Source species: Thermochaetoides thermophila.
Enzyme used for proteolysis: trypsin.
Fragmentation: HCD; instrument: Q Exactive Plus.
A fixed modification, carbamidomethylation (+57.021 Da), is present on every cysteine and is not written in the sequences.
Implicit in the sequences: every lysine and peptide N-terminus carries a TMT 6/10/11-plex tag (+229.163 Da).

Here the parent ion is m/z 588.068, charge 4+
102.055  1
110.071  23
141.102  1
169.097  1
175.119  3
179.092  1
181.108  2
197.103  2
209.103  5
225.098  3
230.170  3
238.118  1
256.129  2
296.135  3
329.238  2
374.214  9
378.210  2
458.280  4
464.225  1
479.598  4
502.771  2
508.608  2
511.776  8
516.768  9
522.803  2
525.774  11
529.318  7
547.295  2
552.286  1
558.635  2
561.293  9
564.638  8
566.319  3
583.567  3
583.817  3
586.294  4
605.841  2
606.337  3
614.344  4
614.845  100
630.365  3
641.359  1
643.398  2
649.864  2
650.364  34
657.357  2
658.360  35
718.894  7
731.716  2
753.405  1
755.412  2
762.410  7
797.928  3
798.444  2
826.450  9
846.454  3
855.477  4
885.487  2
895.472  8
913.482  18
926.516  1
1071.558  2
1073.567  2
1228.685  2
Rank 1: VEAEPASHAPSTKPDQAR
Posterior probability: 99%
Not ruled out: none
Monoisotopic mass: 2348.2490 Da | Share of listed intensity explained: 92% | Source protein: Uncharacterized protein (CTHT_0055160, G0SBX7) | Organism: Chaetomium thermophilum | Neutral mass: 2348.243 Da | Order not fixed by the main ion series: T12-K13, P14-D15, Q16-A17
Annotated peaks: 102.06 imm E | 110.07 imm H | 141.10 internal PA-28 | 169.10 internal PA | 175.12 y1 | 181.11 internal HA-28 | 197.10 internal SH-28 | 209.10 internal HA | 225.10 internal SH | 230.17 tag ion | 238.12 internal PAS-18 | 256.13 internal PAS | 296.14 internal ASH | 329.24 b1 | 374.21 y3 | 458.28 b2 | 464.23 internal PASHA | 479.60 y11(3+) | 508.61 y12(3+) | 516.77 b8-18(2+) | 522.80 y7(2+) | 525.77 b8(2+) | 529.32 b3 | 552.29 b9-18(2+) | 561.29 b9(2+) | 564.64 y14(3+) | 566.32 y8(2+) | 583.57 prec-18(4+) | 583.82 prec-17(4+) | 586.29 y5 | 605.84 y9-18(2+) | 606.34 y9-17(2+) | 614.85 y9(2+) | 630.37 a4 | 641.36 y10-18(2+) | 643.40 internal PSTK | 650.36 y10(2+) | 658.36 b4 | 718.89 y11(2+) | 753.41 y12-18(2+) | 755.41 b5 | 762.41 y12(2+) | 797.93 y13(2+) | 826.45 b6 | 846.45 y14(2+) | 855.48 internal PSTKPD | 885.49 a7 | 895.47 b7-18 | 913.48 b7 | 926.52 y6-17 | 1228.69 y9